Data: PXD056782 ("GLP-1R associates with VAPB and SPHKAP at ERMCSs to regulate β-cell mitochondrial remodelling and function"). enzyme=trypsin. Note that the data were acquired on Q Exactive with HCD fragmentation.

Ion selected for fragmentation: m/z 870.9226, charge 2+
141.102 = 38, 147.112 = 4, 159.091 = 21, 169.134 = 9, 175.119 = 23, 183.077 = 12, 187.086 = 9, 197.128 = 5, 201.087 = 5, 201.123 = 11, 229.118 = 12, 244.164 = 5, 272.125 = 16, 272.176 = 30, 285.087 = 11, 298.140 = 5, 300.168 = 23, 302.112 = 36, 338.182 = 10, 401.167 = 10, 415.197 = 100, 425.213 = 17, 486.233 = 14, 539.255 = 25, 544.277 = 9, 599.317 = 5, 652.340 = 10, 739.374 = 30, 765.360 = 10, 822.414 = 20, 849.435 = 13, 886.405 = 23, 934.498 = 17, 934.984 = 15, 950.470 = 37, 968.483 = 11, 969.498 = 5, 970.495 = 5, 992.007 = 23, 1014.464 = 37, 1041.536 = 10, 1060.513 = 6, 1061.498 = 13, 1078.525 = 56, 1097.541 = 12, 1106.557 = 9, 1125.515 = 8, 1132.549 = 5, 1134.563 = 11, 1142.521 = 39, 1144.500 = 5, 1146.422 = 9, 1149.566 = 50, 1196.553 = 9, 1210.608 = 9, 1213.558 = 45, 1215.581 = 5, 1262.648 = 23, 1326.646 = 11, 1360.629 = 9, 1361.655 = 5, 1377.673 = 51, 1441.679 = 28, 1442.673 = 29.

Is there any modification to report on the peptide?
Yes. To be listed: oxidation on M8.

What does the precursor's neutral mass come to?
Evaluating 2 × (m/z − 1.00728) gives 1739.831 Da.

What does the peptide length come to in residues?
Residues: 14.

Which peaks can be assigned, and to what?
y1 +R (175.119), y2 +Y (338.182), y3 +S (425.213), y4 +N (539.255), y5 +L (652.340), y6 +S (739.374), y7 +M[Oxidation] (886.405), y8 +Q (1014.464), y9 +Q (1142.521), y10 +A (1213.558), y11 +L (1326.646), y12 +D (1441.679), b2 +IW (300.168), b3 +D (415.197), b5 +LA (599.317), y8-CH4SO (950.470), y9-CH4SO (1078.525), y10-CH4SO (1149.566), y11-CH4SO (1262.648), y12-CH4SO (1377.673), a2 (272.176), int. SL (201.123), int. DL (229.118), int. WD (302.112), int. WDLA (486.233), imm W (159.091), y12 isotope (1442.673)

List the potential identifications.
IWDLAQQM[Oxidation]SLNSYR (very high, 99%)